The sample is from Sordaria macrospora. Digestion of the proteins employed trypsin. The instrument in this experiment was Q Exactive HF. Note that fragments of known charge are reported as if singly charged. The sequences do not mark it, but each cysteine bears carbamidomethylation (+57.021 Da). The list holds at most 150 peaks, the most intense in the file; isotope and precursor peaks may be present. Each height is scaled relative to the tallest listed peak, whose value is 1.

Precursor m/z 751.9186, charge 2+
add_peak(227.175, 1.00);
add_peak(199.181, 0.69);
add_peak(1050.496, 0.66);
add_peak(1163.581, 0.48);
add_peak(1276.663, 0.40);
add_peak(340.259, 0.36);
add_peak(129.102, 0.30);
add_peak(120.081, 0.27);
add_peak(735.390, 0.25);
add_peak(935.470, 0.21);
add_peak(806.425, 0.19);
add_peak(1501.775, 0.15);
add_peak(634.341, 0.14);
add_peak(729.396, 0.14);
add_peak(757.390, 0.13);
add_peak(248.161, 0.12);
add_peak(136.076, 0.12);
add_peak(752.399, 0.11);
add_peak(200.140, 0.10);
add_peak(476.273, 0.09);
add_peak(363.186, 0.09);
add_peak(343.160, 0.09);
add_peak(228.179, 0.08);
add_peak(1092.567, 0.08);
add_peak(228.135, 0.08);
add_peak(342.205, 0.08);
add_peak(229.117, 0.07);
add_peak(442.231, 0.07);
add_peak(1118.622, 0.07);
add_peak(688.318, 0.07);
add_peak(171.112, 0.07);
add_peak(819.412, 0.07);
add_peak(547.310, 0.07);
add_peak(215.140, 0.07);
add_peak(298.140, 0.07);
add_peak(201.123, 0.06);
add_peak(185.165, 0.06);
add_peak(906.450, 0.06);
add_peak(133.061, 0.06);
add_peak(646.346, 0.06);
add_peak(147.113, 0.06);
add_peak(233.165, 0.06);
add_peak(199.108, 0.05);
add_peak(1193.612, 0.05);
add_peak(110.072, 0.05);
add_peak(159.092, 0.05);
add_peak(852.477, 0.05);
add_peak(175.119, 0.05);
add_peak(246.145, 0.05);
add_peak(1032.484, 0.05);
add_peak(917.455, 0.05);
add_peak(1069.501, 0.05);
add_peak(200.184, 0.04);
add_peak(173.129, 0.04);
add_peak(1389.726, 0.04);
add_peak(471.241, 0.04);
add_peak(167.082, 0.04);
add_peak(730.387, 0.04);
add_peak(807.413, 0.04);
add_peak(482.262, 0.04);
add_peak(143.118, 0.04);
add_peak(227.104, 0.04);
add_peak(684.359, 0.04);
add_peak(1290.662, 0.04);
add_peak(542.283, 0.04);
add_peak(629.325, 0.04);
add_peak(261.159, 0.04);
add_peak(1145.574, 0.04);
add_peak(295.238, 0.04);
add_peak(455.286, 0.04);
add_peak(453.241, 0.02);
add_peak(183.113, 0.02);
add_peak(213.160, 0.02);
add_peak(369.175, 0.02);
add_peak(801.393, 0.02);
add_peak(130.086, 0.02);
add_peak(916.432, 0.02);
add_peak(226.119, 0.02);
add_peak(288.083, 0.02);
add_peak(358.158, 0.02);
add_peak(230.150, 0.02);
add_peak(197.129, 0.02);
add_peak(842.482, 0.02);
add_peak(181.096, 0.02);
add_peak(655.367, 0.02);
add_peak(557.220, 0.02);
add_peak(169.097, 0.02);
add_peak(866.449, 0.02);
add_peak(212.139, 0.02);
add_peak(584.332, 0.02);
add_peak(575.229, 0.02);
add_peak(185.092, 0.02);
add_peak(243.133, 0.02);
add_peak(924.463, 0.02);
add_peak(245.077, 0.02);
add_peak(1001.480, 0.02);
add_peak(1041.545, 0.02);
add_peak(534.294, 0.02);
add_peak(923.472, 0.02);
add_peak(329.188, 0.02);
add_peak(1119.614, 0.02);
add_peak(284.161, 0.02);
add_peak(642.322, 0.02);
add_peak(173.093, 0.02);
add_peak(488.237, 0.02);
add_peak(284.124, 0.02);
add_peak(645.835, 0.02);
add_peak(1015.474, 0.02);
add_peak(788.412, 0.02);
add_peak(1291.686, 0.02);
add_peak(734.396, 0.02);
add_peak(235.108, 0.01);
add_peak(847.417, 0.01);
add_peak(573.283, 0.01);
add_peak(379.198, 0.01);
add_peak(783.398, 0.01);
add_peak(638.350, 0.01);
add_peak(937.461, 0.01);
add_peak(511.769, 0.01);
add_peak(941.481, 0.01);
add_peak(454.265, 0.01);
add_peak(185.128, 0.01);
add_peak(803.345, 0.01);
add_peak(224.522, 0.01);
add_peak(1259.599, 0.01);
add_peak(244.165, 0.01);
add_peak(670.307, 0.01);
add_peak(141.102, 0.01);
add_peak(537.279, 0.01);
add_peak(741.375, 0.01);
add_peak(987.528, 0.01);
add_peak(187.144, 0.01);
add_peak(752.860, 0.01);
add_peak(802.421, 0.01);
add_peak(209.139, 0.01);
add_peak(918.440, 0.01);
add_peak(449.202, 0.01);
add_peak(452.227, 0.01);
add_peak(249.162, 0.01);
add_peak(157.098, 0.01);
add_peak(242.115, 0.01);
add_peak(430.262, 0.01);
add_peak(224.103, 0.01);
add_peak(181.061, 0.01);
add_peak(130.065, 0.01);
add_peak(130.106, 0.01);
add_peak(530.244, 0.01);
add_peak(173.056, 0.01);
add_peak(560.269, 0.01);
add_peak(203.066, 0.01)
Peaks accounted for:
147.113 y1
248.161 y2
363.186 y3
476.273 y4
547.310 y5
634.341 y6
735.390 y7
806.425 y8
935.470 y9
1050.496 y10
1163.581 y11
1276.663 y12
227.175 b2
340.259 b3
129.102 y1-H2O
130.086 y1-NH3
230.150 y2-H2O
788.412 y8-H2O
917.455 y9-H2O
918.440 y9-NH3
1032.484 y10-H2O
1145.574 y11-H2O
573.283 y11-H2O^2+
199.181 a2
173.093 int AT
185.128 int AL
201.123 int LD-CO
229.117 int LD
245.077 int DE
342.205 int LLD
358.158 int LDE
455.286 int LLLD
471.241 int LLDE
130.106 y1-H2O iso1
200.184 a2 iso1
228.179 b2 iso1
249.162 y2 iso1
ID: ILLLDEATSALDTK
Confidence: very high, 99%
Modified residues: none; Calculated mass: 1501.8239 Da; Precursor mass error: -0.9 ppm; Matched intensity: 59%; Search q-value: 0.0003; Order not shown by the fragments: none